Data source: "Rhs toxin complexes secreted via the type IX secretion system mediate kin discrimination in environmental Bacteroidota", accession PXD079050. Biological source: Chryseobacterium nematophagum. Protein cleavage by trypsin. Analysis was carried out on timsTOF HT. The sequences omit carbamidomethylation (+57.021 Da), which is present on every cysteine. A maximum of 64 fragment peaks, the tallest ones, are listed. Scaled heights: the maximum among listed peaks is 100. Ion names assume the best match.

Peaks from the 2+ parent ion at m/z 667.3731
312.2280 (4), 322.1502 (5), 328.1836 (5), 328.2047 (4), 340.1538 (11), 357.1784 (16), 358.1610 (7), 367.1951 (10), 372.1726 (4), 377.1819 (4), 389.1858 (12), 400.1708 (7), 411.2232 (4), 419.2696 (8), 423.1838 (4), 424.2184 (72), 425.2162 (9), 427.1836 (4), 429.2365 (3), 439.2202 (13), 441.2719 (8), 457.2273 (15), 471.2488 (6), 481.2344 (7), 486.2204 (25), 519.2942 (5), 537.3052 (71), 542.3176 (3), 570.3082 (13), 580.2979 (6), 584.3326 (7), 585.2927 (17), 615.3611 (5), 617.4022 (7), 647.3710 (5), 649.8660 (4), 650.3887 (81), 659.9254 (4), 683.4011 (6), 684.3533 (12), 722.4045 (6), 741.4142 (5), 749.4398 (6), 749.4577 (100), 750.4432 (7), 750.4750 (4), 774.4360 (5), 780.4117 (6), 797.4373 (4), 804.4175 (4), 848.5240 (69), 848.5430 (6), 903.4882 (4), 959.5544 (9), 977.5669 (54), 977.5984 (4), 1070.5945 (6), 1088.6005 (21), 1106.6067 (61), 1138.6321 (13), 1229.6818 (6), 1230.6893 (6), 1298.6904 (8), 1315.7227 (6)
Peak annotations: 367.20 is y3, 424.22 is y4, 537.31 is y5, 650.39 is y6, 749.46 is y7, 848.52 is y8, 977.57 is y9, 1106.61 is y10, 357.18 is b3, 486.22 is b4, 585.29 is b5, 684.35 is b6, 797.44 is b7, 959.55 is y9-H2O, 1088.60 is y10-H2O, 340.15 is b3-NH3, 780.41 is b7-NH3, 312.23 is internal-VVL, 358.16 is internal-EEV, 441.27 is internal-EVVL, 457.23 is internal-EEVV, 471.25 is internal-IEEV
Candidate: NIEEVVLIGYGK
Estimated probability: 0.99
Mods: none
Theoretical neutral mass: 1332.7289 Da
Precursor mass error: +2.0 ppm
Bonds covered: 8 of 11
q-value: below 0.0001
Precursor neutral mass: 1332.732 Da